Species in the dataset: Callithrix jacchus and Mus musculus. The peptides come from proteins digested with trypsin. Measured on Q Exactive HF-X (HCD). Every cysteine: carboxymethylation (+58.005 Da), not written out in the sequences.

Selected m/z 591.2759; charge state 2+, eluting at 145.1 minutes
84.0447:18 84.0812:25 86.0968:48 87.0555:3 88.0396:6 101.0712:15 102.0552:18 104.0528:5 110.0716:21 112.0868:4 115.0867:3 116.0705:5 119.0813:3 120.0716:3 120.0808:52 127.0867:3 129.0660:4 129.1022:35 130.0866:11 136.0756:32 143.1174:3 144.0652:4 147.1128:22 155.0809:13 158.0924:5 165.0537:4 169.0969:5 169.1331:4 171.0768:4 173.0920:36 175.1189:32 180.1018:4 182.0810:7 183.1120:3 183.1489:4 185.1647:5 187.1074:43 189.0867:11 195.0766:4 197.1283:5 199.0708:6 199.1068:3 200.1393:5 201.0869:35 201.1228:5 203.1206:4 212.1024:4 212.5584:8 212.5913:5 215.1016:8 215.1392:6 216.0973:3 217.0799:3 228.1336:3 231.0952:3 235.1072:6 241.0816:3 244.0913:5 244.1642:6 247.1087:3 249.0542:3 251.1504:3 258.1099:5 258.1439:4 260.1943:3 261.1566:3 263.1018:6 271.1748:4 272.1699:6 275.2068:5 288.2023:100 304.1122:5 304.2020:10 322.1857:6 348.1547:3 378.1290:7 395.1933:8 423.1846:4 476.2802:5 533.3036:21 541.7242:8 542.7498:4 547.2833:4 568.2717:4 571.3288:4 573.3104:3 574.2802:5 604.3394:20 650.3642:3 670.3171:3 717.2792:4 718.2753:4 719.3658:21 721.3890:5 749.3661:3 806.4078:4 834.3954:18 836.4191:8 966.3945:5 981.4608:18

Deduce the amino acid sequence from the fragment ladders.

Since the precursor at m/z 591.2759 has charge 2+, its neutral mass is 1180.537 Da.

We read the y series from the C-terminus, starting from water plus a proton (19.018):
y1 175.1189: +156.1011 = R
y2 288.2023: +113.0834 = L/I
y4 476.2802: +188.0779 = tentatively G + M, or S + T, order unknown
y5 533.3036: +57.0234 = G
y6 604.3394: +71.0358 = A
y7 719.3658: +115.0264 = D
y8 834.3954: +115.0296 = D
y9 981.4608: +147.0654 = F
Going from the last y ion to the whole peptide (MH+): 200.08 = tentatively A + E, order unknown

b-ion ladder, read starting at the N-terminus, from a single proton (1.007):
b2 201.0869: +200.0796 = tentatively A + E, order unknown
b3 348.1547: +147.0678 = F

So far the sequence reads [200.0796 Da]FDDAG[188.0779 Da]LR, with masses in place of the unread parts. L = Leu or Ile.

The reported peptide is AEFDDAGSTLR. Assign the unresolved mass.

AE weighs 200.080, for the gap of 200.0796.
ST weighs 188.080, for the gap of 188.0779.
The whole peptide comes to 1180.536 Da, against 1180.537 measured.

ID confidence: 99%
Labelled peaks:
| m/z | ion |
|---|---|
| 84.0447 | Imm-E-H2O |
| 86.0968 | Imm-L/I |
| 88.0396 | Imm-D |
| 101.0712 | int(AG-CO) |
| 102.0552 | Imm-E |
| 112.0868 | Imm-R-NH3 |
| 120.0808 | Imm-F |
| 129.0660 | int(AG) |
| 158.0924 | y1-NH3 |
| 171.0768 | int(ST-H2O) |
| 173.0920 | a2 |
| 175.1189 | y1 |
| 189.0867 | int(ST) |
| 197.1283 | int(TL-H2O) |
| 201.0869 | b2 |
| 215.1392 | int(TL) |
| 216.0973 | int(AGS) |
| 235.1072 | int(FD-CO) |
| 244.0913 | int(DAG) |
| 263.1018 | int(FD) |
| 271.1748 | y2-NH3 |
| 288.2023 | y2 |
| 348.1547 | b3 |
| 378.1290 | int(FDD) |
| 476.2802 | y4 |
| 533.3036 | y5 |
| 604.3394 | y6 |
| 719.3658 | y7 |
| 834.3954 | y8 |
| 981.4608 | y9 |